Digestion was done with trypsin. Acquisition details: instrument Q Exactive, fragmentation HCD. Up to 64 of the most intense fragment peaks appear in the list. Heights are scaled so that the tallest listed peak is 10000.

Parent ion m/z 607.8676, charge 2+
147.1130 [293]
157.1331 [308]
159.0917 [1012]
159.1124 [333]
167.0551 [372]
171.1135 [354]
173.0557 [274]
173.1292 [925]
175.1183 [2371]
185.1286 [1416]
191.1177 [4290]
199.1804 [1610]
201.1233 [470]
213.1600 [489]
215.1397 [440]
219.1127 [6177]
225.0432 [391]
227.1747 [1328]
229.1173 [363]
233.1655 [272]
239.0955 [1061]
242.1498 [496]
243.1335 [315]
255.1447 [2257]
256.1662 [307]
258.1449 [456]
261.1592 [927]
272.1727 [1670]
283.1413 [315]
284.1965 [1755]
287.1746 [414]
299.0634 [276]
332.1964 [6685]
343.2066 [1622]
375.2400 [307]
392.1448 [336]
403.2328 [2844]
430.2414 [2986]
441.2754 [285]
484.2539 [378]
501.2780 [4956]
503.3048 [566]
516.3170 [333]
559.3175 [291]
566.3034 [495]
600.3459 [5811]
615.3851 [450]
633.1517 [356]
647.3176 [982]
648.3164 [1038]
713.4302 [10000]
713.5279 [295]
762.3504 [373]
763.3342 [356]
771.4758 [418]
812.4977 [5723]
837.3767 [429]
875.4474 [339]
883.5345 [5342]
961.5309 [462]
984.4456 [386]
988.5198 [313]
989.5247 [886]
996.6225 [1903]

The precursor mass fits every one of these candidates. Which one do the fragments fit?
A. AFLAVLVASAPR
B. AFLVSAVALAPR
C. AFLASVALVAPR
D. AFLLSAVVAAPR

It's A: AFLAVLVASAPR.

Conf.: very high
Fragment annotation:
175.1183	y1
272.1727	y2
343.2066	y3
430.2414	y4
501.2780	y5
600.3459	y6
713.4302	y7
812.4977	y8
883.5345	y9
996.6225	y10
219.1127	b2
332.1964	b3
403.2328	b4
615.3851	b6
255.1447	y2-NH3
484.2539	y5-NH3
191.1177	a2
375.2400	a4
157.1331	LA-CO internal
171.1135	AV internal
185.1286	LA internal
213.1600	VL internal
233.1655	FL-CO internal
258.1449	VAS internal
261.1592	FL internal
284.1965	LAV internal